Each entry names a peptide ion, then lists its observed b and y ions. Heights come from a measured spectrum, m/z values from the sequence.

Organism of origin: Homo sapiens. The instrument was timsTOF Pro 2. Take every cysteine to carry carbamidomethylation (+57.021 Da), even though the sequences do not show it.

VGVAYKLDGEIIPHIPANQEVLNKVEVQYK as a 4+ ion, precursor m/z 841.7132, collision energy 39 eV
504.2797 ... 100 y8(2+)
1008.5493 ... 75 b19(2+)
516.7717 ... 62 b10(2+)
666.3457 ... 61 y5
438.2347 ... 59 y3
618.3610 ... 56 b6
936.5149 ... 53 y16(2+)
765.4141 ... 49 y6
1120.6361 ... 39 y9
1053.5708 ... 32 y18(2+)
678.3821 ... 30 b13(2+)
731.4451 ... 29 b7
1259.6869 ... 29 y22(2+)
1145.6201 ... 25 b11
1122.6047 ... 16 b21(2+)
879.9729 ... 13 y15(2+)
1007.5520 ... 13 y8
1032.5360 ... 13 b10
1219.7045 ... 13 y10

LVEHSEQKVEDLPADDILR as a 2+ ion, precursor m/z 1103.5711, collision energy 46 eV
912.5149 ... 100 y8
1050.5579 ... 83 b9
516.3140 ... 72 y4
951.4894 ... 69 b8
401.2871 ... 34 y3
799.4308 ... 34 y7
1179.6005 ... 34 b10

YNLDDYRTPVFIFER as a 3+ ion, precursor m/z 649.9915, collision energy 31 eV
504.7793 ... 100 y8(2+)
721.8750 ... 99 y11(2+)
779.3884 ... 75 y12(2+)
835.9305 ... 72 y13(2+)
621.2515 ... 71 b5
564.3140 ... 69 y4
892.9520 ... 68 y14(2+)
304.1616 ... 67 y2
664.3615 ... 67 y10(2+)
356.1949 ... 56 y5(2+)
711.3824 ... 56 y5
278.1135 ... 55 b2
1008.5513 ... 32 y8
907.5036 ... 15 y7

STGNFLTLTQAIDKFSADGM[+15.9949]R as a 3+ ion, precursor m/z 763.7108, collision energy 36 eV
620.3038 ... 100 b6
835.4144 ... 98 y15(2+)
464.2213 ... 83 y8(2+)
613.7953 ... 76 y11(2+)
965.4906 ... 76 y17(2+)
784.8905 ... 67 y14(2+)
652.2719 ... 63 y6
521.7347 ... 60 y9(2+)
360.1514 ... 59 b4
677.8246 ... 57 y12(2+)
728.3484 ... 57 y13(2+)
379.1758 ... 55 y3
1051.0228 ... 43 y19(2+)
507.2198 ... 35 b5
1042.4623 ... 31 y9
1155.5463 ... 28 y10
565.2399 ... 24 y5
819.4303 ... 24 b15(2+)
1226.5834 ... 14 y11
898.4649 ... 13 b17(2+)

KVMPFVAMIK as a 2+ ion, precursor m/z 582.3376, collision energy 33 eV
561.3429 ... 100 y5
228.1707 ... 86 b2
1035.5730 ... 59 y9
805.4641 ... 57 y7
708.4113 ... 46 y6
702.4008 ... 36 b6
936.5045 ... 36 y8
462.2745 ... 33 y4
359.2112 ... 24 b3
904.4783 ... 17 b8
773.4379 ... 16 b7

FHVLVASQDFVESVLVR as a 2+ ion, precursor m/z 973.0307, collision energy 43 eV
384.2030 ... 100 b3
702.4145 ... 51 y6
1561.8584 ... 38 y14
497.2871 ... 35 b4
596.3555 ... 31 b5
1448.7744 ... 20 y13
573.3719 ... 17 y5
1278.6688 ... 9 y11

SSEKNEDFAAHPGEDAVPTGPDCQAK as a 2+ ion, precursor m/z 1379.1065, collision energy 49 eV
1216.5229 ... 100 b11
790.3214 ... 42 b7
506.2391 ... 33 y4
973.4407 ... 32 y9
1370.5972 ... 17 b13

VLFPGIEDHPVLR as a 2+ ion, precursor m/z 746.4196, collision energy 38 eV
484.3242 ... 100 y4
1132.6110 ... 70 y10
1008.5149 ... 48 b9
1105.5676 ... 36 b10
978.5367 ... 31 y8
1279.6793 ... 30 y11
288.2030 ... 25 y2
736.4100 ... 21 y6
621.3831 ... 19 y5
1035.5582 ... 19 y9
387.2714 ... 8 y3
865.4526 ... 8 y7

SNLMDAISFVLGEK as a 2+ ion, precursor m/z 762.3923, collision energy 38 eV
779.4298 ... 100 y7
446.2609 ... 83 y4
315.1663 ... 72 b3
561.2337 ... 69 b5
1078.5779 ... 67 y10
963.5510 ... 66 y9
1209.6184 ... 59 y11
202.0822 ... 44 b2
545.3293 ... 44 y5
892.5139 ... 36 y8
745.3549 ... 35 b7
333.1768 ... 32 y3
692.3978 ... 29 y6
276.1554 ... 25 y2
632.2708 ... 25 b6
446.2068 ... 18 b4
1322.7024 ... 17 y12

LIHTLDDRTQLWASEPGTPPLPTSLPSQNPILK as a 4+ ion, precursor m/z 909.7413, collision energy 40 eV
896.5200 ... 100 y8
448.7636 ... 93 y8(2+)
1018.0158 ... 71 b18(2+)
746.8990 ... 66 b12(2+)
647.8719 ... 57 y12(2+)
967.4919 ... 54 b17(2+)
400.2372 ... 47 y7(2+)
938.9813 ... 44 b16(2+)
1294.7366 ... 43 y12
597.3173 ... 42 b10(2+)
1115.0686 ... 42 b20(2+)
1492.7906 ... 35 b12
578.3661 ... 34 b5
799.4672 ... 34 y7
801.4667 ... 33 y15(2+)
782.4175 ... 31 b13(2+)
890.4548 ... 27 b15(2+)
1171.6106 ... 26 b21(2+)
964.5211 ... 23 b8
1504.8734 ... 22 y14
880.5013 ... 20 y17(2+)
465.2820 ... 19 b4
653.8593 ... 18 b11(2+)
1066.5422 ... 18 b19(2+)
364.2343 ... 16 b3
470.3337 ... 16 y4
1009.6041 ... 16 y9
1096.6361 ... 16 y10
1197.6837 ... 16 y11
584.3766 ... 15 y5
825.9335 ... 11 b14(2+)
1407.8206 ... 9 y13
929.0276 ... 8 y18(2+)
693.3930 ... 7 b6
1306.7114 ... 7 b11
1563.8278 ... 7 b13
1650.8599 ... 7 b14

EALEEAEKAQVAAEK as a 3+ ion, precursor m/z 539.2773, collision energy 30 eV
587.3091 ... 100 y11(2+)
418.2296 ... 82 y4
422.7480 ... 68 y8(2+)
645.3566 ... 68 y6
708.3724 ... 63 y13(2+)
276.1554 ... 51 y2
487.2693 ... 50 y9(2+)
522.7878 ... 47 y10(2+)
517.2980 ... 44 y5
844.4887 ... 38 y8
443.2137 ... 31 b4
347.1925 ... 29 y3
716.3937 ... 29 y7
1044.5684 ... 26 y10
651.8304 ... 10 y12(2+)

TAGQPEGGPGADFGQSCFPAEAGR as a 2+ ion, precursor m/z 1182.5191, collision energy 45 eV
358.1721 ... 100 b4
1179.5211 ... 78 y11
698.3104 ... 44 b8
600.3100 ... 43 y6
1185.5171 ... 19 b13